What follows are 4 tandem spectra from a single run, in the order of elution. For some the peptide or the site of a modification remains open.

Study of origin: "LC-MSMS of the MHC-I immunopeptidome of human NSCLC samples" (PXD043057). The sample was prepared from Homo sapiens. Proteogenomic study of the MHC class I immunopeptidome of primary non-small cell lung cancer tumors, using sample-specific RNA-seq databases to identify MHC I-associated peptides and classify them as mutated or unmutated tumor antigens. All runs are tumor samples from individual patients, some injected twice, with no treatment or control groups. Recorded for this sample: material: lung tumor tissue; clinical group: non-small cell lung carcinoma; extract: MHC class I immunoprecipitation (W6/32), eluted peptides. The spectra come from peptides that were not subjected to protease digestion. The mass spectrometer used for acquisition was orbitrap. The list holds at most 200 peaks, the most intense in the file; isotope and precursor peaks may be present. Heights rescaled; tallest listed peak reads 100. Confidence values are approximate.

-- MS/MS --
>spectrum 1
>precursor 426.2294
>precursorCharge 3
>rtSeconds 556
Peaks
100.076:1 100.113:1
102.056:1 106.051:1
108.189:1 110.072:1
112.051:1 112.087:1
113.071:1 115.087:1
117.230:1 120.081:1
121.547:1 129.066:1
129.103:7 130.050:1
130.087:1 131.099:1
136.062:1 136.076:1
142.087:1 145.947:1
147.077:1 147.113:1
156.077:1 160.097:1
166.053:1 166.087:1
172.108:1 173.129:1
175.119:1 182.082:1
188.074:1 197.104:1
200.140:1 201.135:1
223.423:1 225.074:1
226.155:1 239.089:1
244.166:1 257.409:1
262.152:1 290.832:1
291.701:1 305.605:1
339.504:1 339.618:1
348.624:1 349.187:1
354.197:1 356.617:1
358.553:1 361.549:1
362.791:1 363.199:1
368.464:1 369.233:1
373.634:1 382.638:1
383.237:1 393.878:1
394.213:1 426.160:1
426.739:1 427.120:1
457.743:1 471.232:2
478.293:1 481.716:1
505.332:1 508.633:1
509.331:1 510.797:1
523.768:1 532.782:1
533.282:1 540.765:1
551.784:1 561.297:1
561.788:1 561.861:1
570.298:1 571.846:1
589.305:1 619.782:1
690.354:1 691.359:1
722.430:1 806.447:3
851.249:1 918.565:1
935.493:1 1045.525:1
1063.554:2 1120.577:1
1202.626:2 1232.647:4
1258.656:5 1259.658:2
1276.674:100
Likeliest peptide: GRQEVTSRTSR (90%)
Explained intensity: 73% | Backbone bonds with an ion: 7 of 10 | Organism: Homo sapiens
Fragment matches: 175.119 (y1), 262.152 (y2), 363.199 (y3), 354.197 (y6++), 806.447 (y7), 935.493 (y8), 1063.554 (y9), 471.232 (b4), 570.298 (b5), 457.743 (b8++), 551.784 (b10++), 589.305 (y5-NH3), 690.354 (y6-NH3), 1045.525 (y9-H2O), 523.768 (y9-NH3++), 1202.626 (y10-NH3), 197.104 (b2-NH3), 1276.674 (precursor), 102.056 (imm(E)), 112.087 (imm(R-NH3)), 691.359 (y6-NH3 iso1)

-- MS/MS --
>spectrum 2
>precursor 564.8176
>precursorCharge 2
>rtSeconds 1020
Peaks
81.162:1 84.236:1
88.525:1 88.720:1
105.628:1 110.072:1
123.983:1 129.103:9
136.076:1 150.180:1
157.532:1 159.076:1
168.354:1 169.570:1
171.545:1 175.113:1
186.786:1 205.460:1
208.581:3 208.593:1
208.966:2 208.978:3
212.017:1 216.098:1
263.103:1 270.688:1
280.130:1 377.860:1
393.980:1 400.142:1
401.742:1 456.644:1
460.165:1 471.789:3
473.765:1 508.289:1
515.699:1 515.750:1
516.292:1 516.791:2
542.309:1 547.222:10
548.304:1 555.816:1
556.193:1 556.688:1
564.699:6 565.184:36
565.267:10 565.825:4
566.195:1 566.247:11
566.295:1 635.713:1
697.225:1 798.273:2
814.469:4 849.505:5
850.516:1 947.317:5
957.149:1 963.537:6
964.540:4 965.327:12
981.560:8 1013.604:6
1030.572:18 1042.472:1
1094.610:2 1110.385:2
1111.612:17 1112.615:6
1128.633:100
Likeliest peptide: DAKKRIHNF (90%)
Explained intensity: 40% | Backbone bonds with an ion: 5 of 8 | Organism: Homo sapiens
Fragment matches: 280.130 (y2), 814.469 (y6), 471.789 (y7++), 1013.604 (y8), 849.505 (b7), 963.537 (b8), 263.103 (y2-NH3), 473.765 (b8-NH3++), 159.076 (a2), 555.816 (precursor-H2O++), 1128.633 (precursor), 110.072 (imm(H)), 850.516 (b7 iso1), 964.540 (b8 iso1)

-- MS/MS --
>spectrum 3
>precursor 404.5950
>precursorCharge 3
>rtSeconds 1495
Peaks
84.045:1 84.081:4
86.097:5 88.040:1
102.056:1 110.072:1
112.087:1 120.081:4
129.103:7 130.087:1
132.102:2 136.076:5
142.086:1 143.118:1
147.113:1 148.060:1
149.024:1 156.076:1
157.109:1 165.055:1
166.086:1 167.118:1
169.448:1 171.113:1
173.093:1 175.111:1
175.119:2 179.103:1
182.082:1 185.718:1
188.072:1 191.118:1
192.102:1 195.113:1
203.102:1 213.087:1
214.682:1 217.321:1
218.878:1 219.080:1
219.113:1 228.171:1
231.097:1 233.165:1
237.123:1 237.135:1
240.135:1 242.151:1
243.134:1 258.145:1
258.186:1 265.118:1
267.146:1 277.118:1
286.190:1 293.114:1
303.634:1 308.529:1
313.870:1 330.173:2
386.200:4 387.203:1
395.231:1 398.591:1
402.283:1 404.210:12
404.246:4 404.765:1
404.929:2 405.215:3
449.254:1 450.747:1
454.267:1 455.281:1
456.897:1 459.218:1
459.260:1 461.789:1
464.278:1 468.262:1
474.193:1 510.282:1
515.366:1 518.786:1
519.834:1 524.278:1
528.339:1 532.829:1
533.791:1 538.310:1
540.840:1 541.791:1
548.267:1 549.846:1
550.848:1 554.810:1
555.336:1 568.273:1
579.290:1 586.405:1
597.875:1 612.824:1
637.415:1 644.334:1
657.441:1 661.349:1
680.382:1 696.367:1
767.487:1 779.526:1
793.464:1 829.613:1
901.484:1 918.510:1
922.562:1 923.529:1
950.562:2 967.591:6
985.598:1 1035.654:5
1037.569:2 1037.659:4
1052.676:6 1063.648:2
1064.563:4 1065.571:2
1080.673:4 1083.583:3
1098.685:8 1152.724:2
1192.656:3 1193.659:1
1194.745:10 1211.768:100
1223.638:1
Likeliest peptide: RRLEAALVKR (60%)
Fragment matches: 175.119 (y1), 402.283 (y3), 515.366 (y4), 258.186 (y4++), 586.405 (y5), 657.441 (y6), 528.339 (y9++), 157.109 (b2++), 555.336 (b4), 455.281 (b8++), 1037.659 (b9), 286.190 (y2-NH3), 519.834 (y9-NH3++), 538.310 (b4-NH3), 680.382 (b6-NH3), 793.464 (b7-NH3), 398.591 (precursor-H2O+++), 1211.768 (precursor), 84.045 (imm(E-H2O)), 84.081 (imm(K-NH3)), 86.097 (imm(L/I)), 102.056 (imm(E)), 112.087 (imm(R-NH3))

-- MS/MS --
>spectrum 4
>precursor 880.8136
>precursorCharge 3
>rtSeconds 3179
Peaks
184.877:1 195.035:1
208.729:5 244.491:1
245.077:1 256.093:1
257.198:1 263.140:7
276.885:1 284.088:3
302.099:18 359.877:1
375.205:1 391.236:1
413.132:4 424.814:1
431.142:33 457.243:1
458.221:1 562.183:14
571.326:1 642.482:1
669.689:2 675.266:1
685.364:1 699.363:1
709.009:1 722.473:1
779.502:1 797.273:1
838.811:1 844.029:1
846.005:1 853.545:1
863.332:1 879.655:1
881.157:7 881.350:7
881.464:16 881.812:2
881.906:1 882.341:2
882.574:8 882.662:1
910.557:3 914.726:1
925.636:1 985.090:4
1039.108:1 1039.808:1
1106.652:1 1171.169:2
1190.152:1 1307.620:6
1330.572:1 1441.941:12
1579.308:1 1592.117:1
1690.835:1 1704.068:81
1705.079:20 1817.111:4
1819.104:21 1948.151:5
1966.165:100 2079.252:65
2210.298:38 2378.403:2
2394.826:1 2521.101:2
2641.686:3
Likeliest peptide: [+42.0106]-SGDEMIFDPTMSKKKKKKKKPF (90%)
Explained intensity: 78% | Backbone bonds with an ion: 8 of 21 | Organism: Homo sapiens
Fragment matches: 263.140 (y2), 391.236 (y3), 1704.068 (y14), 1819.104 (y15), 1966.165 (y16), 2079.252 (y17), 2210.298 (y18), 302.099 (b3), 431.142 (b4), 562.183 (b5), 675.266 (b6), 844.029 (y14-NH3++), 1948.151 (y16-H2O), 284.088 (b3-H2O), 413.132 (b4-H2O), 245.077 (int(DE)), 257.198 (int(KK)), 1705.079 (y14 iso1)